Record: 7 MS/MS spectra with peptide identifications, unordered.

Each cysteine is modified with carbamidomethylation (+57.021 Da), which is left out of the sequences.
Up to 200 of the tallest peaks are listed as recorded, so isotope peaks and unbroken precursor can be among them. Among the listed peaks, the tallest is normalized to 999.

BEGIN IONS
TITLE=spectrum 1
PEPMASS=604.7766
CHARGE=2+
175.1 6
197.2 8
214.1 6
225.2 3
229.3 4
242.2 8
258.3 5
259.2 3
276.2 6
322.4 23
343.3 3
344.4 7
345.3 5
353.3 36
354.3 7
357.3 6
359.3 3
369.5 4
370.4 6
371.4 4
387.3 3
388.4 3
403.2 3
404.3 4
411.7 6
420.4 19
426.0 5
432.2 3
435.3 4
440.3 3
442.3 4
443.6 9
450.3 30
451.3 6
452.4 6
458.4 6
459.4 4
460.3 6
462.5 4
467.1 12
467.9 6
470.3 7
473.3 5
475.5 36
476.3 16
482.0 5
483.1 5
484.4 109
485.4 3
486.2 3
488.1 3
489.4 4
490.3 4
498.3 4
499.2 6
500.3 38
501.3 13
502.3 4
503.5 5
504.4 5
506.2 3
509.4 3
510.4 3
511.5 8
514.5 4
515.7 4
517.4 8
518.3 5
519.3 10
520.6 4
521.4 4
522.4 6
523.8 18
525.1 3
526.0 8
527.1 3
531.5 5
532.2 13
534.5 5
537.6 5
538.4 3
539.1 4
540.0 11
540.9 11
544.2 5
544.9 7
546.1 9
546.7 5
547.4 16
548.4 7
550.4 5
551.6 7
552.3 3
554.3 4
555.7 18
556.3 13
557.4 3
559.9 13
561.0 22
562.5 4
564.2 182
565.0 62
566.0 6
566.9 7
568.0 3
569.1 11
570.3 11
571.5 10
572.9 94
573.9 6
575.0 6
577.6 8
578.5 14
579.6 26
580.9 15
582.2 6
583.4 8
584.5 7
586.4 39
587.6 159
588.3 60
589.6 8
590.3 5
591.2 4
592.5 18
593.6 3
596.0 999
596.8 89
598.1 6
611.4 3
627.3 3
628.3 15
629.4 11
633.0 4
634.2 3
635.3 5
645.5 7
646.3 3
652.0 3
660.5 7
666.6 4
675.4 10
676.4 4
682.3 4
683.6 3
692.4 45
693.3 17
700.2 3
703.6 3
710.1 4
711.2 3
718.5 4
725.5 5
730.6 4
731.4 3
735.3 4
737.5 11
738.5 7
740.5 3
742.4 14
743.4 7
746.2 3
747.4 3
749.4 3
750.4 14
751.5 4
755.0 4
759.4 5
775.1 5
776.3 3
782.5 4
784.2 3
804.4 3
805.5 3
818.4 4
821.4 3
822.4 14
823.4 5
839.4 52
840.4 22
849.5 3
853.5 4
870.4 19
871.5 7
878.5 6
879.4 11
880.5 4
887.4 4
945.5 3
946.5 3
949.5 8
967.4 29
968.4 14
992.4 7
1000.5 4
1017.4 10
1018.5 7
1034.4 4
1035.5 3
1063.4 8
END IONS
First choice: QIQM[Oxidation]QNQM[Oxidation]R, very high
Mods: oxidation on M4 and oxidation on M8
Elemental formula: C46H81N17O17S2
Neutral mass: 1207.539 Da
Order not fixed by the main ion series: Q1-I2, M8-R9
Fragment matches:
y2	322.4
b3-NH3	353.3
b3-NH3 isotope	354.3
y3	450.3
y3 isotope	451.3
y7++	484.4
b4-NH3	500.3
b4-NH3 isotope	501.3
y4	564.2
y4 isotope	565.0
prec-H2O++	596.0
y5	692.4
y5 isotope	693.3
y6	839.4
y6 isotope	840.4
y7	967.4
y7 isotope	968.4

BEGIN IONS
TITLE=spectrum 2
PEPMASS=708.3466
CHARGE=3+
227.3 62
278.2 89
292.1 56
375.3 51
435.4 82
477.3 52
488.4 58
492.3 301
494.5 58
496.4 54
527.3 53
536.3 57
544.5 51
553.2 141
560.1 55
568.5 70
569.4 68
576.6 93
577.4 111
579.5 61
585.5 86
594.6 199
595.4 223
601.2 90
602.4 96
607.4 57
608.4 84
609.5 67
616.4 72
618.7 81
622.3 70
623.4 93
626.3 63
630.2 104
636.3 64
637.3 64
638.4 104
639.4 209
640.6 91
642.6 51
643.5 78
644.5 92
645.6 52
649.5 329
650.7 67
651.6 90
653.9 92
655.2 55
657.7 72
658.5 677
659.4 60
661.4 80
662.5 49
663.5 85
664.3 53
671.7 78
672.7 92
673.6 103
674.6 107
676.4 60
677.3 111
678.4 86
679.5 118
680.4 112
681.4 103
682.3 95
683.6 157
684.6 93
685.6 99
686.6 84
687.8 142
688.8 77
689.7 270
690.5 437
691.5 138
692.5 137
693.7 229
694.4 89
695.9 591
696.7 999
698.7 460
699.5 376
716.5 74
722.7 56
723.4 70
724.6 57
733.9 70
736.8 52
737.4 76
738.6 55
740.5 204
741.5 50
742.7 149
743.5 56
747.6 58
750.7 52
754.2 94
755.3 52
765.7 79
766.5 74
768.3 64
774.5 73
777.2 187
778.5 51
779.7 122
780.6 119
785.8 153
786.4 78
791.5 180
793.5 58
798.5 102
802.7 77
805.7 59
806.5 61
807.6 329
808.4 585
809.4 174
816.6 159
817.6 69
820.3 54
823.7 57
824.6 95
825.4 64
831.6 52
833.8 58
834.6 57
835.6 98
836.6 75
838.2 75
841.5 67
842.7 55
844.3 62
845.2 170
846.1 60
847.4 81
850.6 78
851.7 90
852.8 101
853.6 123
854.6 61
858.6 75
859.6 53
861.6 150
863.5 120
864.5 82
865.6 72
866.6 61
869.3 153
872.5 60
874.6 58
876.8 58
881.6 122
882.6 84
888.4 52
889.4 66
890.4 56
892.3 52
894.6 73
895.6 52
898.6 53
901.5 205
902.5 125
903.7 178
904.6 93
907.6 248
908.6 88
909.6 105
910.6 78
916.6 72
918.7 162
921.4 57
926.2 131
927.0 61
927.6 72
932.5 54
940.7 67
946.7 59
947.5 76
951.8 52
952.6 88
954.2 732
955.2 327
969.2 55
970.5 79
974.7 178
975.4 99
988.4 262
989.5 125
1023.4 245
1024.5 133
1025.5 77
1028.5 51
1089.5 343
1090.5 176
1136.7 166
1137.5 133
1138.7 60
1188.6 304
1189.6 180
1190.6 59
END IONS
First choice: YQFNPSAPFTTETFGFIR, very high
Mods: none
Elemental formula: C101H139N23O28
Neutral mass: 2122.018 Da
Order not fixed by the main ion series: Y1-N4, P5-A7, P8-T10, T11-E12, I17-R18
Fragment matches:
y3	435.4
y4	492.3
b4	553.2
b10++	577.4
y5	639.4
y5 isotope	640.6
y11++	658.5
y6	740.5
y6 isotope	741.5
b14-H2O++	807.6
b7	808.4
b7 isotope	809.4
b14++	816.6
b15++	845.2
b16++	918.7
y8	970.5

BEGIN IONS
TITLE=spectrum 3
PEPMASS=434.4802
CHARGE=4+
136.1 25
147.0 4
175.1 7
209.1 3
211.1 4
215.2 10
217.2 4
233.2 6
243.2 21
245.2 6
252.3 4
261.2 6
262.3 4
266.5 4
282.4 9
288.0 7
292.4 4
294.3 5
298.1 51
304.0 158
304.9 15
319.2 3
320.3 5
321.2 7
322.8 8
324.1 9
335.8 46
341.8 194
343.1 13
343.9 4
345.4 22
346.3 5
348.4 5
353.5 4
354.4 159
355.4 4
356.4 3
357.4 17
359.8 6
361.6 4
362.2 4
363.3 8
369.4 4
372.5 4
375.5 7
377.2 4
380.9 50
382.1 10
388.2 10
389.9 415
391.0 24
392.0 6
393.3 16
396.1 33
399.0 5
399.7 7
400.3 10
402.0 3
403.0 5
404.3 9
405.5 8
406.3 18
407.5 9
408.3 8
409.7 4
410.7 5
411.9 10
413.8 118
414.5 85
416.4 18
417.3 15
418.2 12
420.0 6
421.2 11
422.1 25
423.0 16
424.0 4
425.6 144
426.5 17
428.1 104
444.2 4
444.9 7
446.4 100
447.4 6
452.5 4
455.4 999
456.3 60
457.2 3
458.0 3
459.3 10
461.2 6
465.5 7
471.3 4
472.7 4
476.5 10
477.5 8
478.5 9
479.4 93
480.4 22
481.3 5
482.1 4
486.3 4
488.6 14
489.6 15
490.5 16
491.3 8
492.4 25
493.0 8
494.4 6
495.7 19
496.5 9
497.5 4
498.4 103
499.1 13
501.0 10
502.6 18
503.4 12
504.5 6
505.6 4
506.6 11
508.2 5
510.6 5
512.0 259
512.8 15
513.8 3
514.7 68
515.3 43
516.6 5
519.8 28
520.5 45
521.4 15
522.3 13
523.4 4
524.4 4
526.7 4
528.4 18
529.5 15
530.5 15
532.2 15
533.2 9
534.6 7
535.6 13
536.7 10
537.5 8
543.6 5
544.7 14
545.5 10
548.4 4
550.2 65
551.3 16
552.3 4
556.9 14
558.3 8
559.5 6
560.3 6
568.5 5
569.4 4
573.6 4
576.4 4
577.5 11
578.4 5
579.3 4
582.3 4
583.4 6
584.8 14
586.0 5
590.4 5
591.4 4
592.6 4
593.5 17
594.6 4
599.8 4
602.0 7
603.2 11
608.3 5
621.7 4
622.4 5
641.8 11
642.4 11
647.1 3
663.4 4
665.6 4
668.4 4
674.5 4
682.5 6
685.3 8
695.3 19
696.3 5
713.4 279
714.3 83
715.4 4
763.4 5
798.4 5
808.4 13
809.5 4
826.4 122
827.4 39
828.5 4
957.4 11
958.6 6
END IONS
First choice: LEYSGYLMAGRPIHK, very high
Mods: none
Elemental formula: C79H123N21O21S
Neutral mass: 1733.892 Da
Order not fixed by the main ion series: L1-E2, Y3-G5, G10-K15
Fragment matches:
imm(Y)	136.1
b2	243.2
y8+++	304.0
y9+++	341.8
y6++	354.4
y7++	389.9
y10+++	396.1
b7++	413.8
y8++	455.4
b8++	479.4
y13+++	498.4
y9++	512.0
b9++	514.7
b5	550.2
b5 isotope	551.3
b6	713.4
b6 isotope	714.3
b7	826.4
b7 isotope	827.4

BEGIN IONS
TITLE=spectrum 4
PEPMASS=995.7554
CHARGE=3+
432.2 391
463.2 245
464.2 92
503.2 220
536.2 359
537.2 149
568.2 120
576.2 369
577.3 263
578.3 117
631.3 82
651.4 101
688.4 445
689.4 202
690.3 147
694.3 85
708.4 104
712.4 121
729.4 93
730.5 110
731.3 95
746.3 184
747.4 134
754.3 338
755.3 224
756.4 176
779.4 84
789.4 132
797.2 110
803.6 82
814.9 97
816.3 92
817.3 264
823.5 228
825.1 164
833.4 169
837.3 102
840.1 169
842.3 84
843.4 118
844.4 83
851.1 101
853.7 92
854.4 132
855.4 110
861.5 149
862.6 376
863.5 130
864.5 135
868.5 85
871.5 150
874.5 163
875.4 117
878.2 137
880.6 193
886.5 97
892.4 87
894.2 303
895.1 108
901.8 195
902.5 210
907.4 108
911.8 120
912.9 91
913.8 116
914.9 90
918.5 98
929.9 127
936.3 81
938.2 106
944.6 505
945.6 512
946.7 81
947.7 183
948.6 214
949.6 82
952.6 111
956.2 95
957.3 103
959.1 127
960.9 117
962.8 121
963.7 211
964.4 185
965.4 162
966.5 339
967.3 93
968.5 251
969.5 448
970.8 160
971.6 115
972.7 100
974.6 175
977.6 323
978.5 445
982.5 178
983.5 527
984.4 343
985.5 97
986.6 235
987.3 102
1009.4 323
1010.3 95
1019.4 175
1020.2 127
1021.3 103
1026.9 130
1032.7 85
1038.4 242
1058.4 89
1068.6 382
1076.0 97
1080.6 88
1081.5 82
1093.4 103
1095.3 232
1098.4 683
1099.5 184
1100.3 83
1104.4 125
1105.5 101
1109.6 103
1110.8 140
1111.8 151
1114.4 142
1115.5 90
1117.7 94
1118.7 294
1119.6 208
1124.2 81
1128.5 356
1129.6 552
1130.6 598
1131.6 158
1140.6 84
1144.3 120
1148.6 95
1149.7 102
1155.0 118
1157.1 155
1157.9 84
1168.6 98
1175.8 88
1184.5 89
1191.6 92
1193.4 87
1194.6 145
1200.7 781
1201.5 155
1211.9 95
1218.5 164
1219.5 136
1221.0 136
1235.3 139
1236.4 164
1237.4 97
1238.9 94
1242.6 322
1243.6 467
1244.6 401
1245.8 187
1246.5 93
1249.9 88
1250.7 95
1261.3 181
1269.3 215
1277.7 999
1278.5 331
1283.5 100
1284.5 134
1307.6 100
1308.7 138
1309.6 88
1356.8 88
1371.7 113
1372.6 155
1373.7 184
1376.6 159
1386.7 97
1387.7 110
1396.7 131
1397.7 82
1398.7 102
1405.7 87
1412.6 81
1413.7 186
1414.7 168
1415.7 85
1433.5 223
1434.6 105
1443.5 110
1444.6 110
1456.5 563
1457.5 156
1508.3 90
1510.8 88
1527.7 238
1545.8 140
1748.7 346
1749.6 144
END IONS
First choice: AGIQGDDVNEVYM[Oxidation]GNVCQAMEGQAPCR, very high
Mods: oxidation on M13
Elemental formula: C119H189N37O45S4
Neutral mass: 2984.244 Da
Order not fixed by the main ion series: A1-I3, G5-N9, E10-V11, Y12-M13, G14-V16, C17-M20, P25-R27
Fragment matches:
y3	432.2
y4	503.2
y5	631.3
y6	688.4
y6 isotope	689.4
y14++	789.4
y7	817.3
b16++	840.1
y16++	944.6
y9 or b19++	1019.4
y18++	1058.4
b11	1098.4
b11 isotope	1099.5
b21++	1149.7
b12-H2O	1243.6
b12-H2O isotope	1244.6
b24++	1277.7
y11	1307.6
y23++	1308.7
y24++	1372.6

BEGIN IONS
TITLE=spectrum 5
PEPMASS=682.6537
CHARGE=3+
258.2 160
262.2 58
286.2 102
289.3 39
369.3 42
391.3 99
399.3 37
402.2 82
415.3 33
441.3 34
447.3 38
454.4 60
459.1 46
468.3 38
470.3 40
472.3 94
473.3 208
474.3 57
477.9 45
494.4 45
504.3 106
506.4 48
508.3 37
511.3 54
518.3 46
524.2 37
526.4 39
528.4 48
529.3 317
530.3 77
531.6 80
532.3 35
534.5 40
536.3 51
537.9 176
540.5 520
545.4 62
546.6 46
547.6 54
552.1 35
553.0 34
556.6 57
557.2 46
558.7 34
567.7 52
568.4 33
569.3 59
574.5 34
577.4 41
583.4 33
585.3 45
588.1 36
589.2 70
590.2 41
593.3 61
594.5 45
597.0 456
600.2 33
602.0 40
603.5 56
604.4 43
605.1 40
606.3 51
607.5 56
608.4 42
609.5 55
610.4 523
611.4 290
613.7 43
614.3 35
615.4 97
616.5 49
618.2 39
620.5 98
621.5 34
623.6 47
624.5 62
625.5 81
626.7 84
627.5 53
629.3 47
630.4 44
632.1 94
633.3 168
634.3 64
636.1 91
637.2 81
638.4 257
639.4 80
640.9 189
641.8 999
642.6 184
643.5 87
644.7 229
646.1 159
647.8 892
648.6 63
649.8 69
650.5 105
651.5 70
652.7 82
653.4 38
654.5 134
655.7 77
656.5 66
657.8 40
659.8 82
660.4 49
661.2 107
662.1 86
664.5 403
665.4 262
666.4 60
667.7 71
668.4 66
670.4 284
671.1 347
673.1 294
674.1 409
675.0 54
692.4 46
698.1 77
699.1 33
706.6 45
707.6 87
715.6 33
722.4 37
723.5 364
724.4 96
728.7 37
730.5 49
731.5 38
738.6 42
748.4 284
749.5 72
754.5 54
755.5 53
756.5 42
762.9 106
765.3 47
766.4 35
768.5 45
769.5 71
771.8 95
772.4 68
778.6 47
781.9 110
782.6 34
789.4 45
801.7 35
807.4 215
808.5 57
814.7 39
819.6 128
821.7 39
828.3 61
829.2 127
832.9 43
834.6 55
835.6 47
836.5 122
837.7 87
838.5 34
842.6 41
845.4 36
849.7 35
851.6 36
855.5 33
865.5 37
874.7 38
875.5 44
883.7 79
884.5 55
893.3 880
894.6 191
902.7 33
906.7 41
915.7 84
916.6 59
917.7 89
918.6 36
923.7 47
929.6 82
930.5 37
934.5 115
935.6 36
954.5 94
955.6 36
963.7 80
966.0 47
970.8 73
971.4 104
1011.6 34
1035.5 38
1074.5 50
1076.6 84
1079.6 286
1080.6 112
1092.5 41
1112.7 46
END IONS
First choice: DFKSESIFGTWDELERS, very high
Mods: none
Elemental formula: C91H132N22O32
Neutral mass: 2044.939 Da
Order not fixed by the main ion series: D1-I7, L14-E15
Fragment matches:
y2	262.2
b3 or y3	391.3
y4	504.3
y10++	620.5
y5	633.3
y5 isotope	634.3
b16+++	647.8
b12++	707.6
y6	748.4
y6 isotope	749.5
b13++	771.8
b7	807.4
b7 isotope	808.5
b15++	893.3
y7	934.5
y7 isotope	935.6
b8	954.5
b8 isotope	955.6
b9	1011.6
y8	1035.5
y9	1092.5

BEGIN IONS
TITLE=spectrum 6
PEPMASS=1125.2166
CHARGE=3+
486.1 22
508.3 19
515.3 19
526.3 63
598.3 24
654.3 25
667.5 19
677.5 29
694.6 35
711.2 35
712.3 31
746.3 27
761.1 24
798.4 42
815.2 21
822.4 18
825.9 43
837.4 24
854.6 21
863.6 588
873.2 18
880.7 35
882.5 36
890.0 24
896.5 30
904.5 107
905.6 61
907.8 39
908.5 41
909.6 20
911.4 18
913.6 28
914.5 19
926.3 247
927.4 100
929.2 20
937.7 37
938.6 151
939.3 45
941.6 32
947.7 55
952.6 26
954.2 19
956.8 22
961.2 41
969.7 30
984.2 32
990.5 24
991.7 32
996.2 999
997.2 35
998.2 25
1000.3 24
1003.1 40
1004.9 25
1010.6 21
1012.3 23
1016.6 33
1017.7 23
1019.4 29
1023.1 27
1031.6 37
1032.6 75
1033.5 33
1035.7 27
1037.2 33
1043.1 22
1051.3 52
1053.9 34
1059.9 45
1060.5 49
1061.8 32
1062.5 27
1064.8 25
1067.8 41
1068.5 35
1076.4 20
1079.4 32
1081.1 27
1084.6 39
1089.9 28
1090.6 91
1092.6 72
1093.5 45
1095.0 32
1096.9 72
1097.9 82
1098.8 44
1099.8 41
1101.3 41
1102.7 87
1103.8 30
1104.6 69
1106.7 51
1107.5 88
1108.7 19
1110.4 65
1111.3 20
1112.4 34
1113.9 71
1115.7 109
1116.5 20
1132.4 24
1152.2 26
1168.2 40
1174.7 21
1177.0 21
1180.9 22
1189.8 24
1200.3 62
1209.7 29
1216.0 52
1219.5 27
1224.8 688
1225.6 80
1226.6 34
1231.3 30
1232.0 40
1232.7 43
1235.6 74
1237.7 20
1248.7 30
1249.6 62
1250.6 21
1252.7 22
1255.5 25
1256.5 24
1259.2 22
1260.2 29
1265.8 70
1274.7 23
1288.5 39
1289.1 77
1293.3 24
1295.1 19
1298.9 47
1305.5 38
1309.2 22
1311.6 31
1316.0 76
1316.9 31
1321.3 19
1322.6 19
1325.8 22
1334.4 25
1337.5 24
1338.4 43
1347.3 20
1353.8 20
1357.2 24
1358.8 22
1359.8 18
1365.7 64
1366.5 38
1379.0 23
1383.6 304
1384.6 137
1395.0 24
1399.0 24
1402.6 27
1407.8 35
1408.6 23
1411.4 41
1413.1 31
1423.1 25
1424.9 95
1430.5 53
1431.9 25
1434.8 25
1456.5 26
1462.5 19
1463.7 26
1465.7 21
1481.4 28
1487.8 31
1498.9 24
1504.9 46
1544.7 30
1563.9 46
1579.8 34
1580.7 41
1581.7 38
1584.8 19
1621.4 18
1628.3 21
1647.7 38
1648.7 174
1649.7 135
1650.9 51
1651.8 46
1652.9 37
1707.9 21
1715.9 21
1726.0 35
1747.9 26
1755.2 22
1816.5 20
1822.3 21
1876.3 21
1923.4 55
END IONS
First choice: SQPSDPWGAPMTQPPAPPTDPWGAPLPAPPGQK, high
Mods: none
Elemental formula: C154H225N39O45S
Neutral mass: 3372.628 Da
Order not fixed by the main ion series: S1-W7, G8-A9, P10-T12, P14-A16, P17-W22, G23-A24, P25-A28, P29-K33
Fragment matches:
y5	526.3
b7	798.4
y17++	863.6
y9	904.5
y9 isotope	905.6
b9	926.3
b9 isotope	927.4
y19-H2O++	938.6
y20++	996.2
y11	1032.6
y11 isotope	1033.5
y24++	1224.8
b12	1255.5
b12 isotope	1256.5
b13	1383.6
b13 isotope	1384.6
b28++	1424.9
b16	1648.7
b16 isotope	1649.7
y17	1726.0

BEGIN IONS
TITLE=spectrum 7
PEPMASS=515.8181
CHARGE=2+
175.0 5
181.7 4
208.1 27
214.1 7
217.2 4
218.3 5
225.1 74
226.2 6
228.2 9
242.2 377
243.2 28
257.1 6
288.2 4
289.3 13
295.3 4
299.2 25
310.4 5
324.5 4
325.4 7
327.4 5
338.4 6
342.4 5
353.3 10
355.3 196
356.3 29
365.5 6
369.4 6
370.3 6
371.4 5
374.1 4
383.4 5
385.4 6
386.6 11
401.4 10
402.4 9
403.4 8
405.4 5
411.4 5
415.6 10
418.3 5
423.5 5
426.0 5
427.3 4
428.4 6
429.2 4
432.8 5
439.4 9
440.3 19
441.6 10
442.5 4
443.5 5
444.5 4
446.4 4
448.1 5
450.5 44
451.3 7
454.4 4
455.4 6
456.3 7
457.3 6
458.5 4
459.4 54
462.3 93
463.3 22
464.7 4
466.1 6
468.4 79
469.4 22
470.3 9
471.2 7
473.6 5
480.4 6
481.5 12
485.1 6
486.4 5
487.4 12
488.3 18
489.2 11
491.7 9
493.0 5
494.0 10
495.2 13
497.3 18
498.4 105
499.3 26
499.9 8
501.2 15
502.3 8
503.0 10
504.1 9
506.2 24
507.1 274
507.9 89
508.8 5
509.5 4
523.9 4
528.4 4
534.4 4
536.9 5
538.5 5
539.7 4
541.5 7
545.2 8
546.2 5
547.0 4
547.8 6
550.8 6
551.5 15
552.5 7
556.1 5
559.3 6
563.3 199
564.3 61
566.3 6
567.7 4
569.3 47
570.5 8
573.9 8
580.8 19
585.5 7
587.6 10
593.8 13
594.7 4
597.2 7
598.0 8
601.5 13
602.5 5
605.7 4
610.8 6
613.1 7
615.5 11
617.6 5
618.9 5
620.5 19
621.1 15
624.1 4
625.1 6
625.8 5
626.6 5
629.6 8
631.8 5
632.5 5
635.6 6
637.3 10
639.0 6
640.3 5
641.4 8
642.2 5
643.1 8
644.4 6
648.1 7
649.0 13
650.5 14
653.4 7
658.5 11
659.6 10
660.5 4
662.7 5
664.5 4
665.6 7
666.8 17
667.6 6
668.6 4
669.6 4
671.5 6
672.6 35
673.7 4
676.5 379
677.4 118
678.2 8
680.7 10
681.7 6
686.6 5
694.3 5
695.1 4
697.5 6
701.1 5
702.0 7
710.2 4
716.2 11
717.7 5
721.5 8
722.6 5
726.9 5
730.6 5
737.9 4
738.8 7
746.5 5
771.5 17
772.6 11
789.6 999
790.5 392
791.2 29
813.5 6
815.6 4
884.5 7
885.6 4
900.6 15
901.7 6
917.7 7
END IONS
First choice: LQLLTPFAK, very high
Mods: none
Elemental formula: C50H83N11O12
Neutral mass: 1029.622 Da
Order not fixed by the main ion series: P6-K9
Fragment matches:
b2-NH3	225.1
b2	242.2
b3	355.3
b3 isotope	356.3
y8++	459.4
y4	462.3
y4 isotope	463.3
b4	468.4
b4 isotope	469.4
prec-H2O++	507.1
y5	563.3
y5 isotope	564.3
b5	569.3
b5 isotope	570.5
y6	676.5
y6 isotope	677.4
y7	789.6
y7 isotope	790.5

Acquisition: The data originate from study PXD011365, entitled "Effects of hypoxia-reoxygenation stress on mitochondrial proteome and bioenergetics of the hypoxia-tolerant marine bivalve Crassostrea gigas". The sample was prepared from Magallana gigas. Proteins were subjected to digestion with trypsin. Fragment masses are of low resolution, good to about 0.5 m/z.